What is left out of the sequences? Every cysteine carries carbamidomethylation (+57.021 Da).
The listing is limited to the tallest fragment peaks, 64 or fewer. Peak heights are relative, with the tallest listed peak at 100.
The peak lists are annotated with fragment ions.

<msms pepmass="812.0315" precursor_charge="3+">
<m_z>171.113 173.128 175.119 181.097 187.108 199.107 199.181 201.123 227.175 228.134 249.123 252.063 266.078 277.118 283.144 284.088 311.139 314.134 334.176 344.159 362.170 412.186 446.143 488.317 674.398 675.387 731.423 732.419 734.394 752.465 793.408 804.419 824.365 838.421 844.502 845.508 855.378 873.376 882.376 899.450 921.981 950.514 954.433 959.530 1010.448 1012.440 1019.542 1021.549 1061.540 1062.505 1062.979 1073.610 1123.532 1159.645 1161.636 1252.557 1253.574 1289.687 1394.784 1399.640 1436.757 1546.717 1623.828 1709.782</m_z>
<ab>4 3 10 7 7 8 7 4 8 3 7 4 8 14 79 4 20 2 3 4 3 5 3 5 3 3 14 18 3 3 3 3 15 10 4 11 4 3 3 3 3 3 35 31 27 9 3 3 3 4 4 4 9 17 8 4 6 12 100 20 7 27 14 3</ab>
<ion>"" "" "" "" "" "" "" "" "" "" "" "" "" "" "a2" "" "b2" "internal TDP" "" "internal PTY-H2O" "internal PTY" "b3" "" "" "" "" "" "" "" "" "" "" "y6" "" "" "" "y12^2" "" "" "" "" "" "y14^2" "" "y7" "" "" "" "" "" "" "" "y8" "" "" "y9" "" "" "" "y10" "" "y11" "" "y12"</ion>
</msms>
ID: FYTDPTYFFELWCEEMKK (confident)
Modified residues: only the fixed ones
Elemental formula: C116H156N22O32S2
Monoisotopic mass: 2433.0697 Da
Error: +1.2 ppm
Matched intensity: 38%
Species: Nematostella vectensis
Observed mass: 2433.073 Da
Order taken from the database: F1-Y2, P5-T6, C13-K18

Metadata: Origin (species): Nematostella vectensis. enzyme=trypsin. The instrument used was Q Exactive. Where isotope peaks gave a fragment's charge, it was converted to its singly charged m/z.